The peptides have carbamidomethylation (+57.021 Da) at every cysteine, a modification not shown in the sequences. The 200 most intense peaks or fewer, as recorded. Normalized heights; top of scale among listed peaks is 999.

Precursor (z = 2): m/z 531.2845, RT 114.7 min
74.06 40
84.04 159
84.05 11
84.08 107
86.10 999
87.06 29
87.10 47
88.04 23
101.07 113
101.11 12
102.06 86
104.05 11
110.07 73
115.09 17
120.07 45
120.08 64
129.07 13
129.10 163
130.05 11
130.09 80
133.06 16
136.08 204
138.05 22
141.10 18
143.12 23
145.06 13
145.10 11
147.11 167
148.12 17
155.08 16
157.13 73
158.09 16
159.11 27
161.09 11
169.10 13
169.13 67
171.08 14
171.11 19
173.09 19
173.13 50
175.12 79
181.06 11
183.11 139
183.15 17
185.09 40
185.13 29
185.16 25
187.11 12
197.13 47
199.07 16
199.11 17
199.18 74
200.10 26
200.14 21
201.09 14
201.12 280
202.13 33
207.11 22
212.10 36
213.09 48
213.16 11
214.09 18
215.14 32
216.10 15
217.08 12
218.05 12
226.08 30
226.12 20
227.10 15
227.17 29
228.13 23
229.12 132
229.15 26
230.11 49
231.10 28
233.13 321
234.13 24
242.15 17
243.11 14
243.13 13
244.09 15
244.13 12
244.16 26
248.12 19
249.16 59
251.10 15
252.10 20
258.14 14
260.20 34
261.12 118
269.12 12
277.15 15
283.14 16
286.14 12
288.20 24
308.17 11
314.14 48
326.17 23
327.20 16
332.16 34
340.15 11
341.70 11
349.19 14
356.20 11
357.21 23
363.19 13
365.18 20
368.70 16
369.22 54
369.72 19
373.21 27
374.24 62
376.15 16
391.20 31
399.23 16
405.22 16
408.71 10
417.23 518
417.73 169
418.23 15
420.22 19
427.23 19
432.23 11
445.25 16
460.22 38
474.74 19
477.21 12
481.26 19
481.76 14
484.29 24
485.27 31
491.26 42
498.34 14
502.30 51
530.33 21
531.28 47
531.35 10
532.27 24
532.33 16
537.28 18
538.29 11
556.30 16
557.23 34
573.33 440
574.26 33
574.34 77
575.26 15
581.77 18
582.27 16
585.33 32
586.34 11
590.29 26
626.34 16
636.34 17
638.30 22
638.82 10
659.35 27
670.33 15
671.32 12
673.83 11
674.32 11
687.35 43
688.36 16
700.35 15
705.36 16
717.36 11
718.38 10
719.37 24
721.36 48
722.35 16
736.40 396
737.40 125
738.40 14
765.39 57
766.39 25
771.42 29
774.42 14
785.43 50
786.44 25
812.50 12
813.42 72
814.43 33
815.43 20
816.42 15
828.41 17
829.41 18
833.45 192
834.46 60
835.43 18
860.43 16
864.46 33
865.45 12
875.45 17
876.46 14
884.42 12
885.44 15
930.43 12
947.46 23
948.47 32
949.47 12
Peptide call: LDPYAQNLK (secure)
PTMs: none | Chemical formula: C48H76N12O15 | Intensity explained: 60% | Bonds covered: 7 of 8 | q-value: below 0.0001 | Neutral mass: 1060.554 Da | Order not fixed by the main ion series: Q6-N7
Assignments:
- L/I immonium, 86.10
- y7(2+), 417.23
- y5, 573.33
- y6, 736.40
- int. PY-28, 233.13
- a2, 201.12
- Y immonium, 136.08
- y7, 833.45
- y7(2+) iso1, 417.73
- y1, 147.11
- y1-18, 129.10
- Q-17 immonium, 84.04
- b2, 229.12
- y6 iso1, 737.40
- int. PY, 261.12
- Q immonium, 101.07
- K-17 immonium, 84.08
- y1-17, 130.09
- y7 iso1, 834.46
- y4, 502.30
- int. DP, 213.09
- int. AQN, 314.14
- L/I immonium iso1, 87.10
- int. PYAQNL, 687.35
- int. DP-28, 185.09
- int. PYA, 332.16
- y2, 260.20
- a2 iso1, 202.13
- y4-17, 485.27
- N immonium, 87.06
- int. AQ, 200.10
- y6-17, 719.37
- int. PY-28 iso1, 234.13
- y4-18, 484.29
- y3-17, 357.21
- int. NL, 228.13
- D immonium, 88.04
- b3, 326.17
- int. NL-28, 200.14
- int. AQNL, 427.23
- y8(2+), 474.74
- y1 iso1, 148.12
- y5-17, 556.30
- int. DPY, 376.15
- y6(2+), 368.70
- y7(2+) iso2, 418.23
- y7-17, 816.42
- int. QN, 243.11
- y6 iso2, 738.40
- K immonium, 101.11
- int. YAQN, 477.21
- y7-17(2+), 408.71

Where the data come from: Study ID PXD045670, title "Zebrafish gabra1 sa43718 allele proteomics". Organism: Danio rerio. Experimental condition: material: whole brain homogenate. Protein digestion was performed with trypsin. Data were collected on Q Exactive.